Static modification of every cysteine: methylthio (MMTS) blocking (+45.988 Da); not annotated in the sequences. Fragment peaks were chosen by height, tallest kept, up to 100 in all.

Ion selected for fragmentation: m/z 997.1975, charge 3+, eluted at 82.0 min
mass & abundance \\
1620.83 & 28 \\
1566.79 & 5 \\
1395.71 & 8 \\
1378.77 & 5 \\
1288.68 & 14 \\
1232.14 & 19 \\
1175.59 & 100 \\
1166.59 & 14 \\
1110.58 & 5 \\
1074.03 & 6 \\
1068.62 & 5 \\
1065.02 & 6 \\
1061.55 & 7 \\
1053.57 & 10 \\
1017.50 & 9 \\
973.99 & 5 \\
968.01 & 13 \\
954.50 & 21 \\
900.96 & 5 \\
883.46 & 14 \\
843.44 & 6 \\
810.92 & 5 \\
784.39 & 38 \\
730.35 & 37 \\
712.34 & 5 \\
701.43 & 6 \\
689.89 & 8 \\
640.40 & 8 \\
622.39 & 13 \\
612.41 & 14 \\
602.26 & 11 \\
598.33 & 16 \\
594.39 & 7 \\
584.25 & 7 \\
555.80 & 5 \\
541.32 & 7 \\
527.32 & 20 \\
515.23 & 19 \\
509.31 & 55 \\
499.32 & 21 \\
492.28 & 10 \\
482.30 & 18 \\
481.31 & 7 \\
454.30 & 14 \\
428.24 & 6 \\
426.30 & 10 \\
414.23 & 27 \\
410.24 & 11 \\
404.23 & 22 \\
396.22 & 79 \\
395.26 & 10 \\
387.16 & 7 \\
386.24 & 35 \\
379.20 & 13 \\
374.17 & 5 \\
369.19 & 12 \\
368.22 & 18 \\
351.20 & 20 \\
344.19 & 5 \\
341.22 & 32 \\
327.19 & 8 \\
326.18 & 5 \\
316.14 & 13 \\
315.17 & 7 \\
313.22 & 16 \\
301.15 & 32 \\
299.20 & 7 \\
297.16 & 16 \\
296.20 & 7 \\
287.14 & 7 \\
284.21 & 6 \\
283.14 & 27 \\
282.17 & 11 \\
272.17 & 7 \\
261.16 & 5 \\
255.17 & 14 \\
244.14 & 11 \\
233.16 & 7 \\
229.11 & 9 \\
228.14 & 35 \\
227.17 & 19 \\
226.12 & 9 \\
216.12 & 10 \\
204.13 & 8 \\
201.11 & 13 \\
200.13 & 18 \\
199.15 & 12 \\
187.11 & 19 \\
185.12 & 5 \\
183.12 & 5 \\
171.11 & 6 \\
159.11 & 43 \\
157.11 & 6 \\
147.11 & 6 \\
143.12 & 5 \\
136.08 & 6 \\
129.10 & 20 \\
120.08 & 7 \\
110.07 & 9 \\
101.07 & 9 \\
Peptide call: SVGGILLPMSAQSKPQGGEVVAVGEGHSIGK
Match confidence: near certain
PTMs: none
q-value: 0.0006
Precursor neutral mass: 2988.571 Da
Peak identities: y24++ = 1175.59; b5-H2O = 396.22; b6-H2O = 509.31; y3++ = 159.11; y8 = 784.39; y4-H2O = 386.24; b4 = 301.15; internal-GGIL = 341.22; y17 = 1620.83; b5 = 414.23; a6 = 499.32; y10 = 954.50; y1-H2O = 129.10; b6 = 527.32; y25++ = 1232.14; b2 = 187.11; internal-PMSAQ = 515.23; y6 = 598.33; a7 = 612.41; y26++ = 1288.68; y24-H2O++ = 1166.59; y9 = 883.46; b7-H2O = 622.39; internal-PMSAQS = 602.26; y11 = 1053.57; imm H = 110.07; b7 = 640.40; y15 = 1395.71; y22++ = 1061.55; y20-NH3++ = 973.99; internal-QSK-H2O = 326.18; y17++ = 810.92; internal-QSK = 344.19; internal-SAQS = 374.17

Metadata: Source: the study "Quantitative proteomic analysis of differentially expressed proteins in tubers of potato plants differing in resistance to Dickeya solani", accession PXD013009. The sample was prepared from Solanum tuberosum. The sample: material: tuber tissue. Protein digestion was performed with trypsin. MS used: Q Exactive.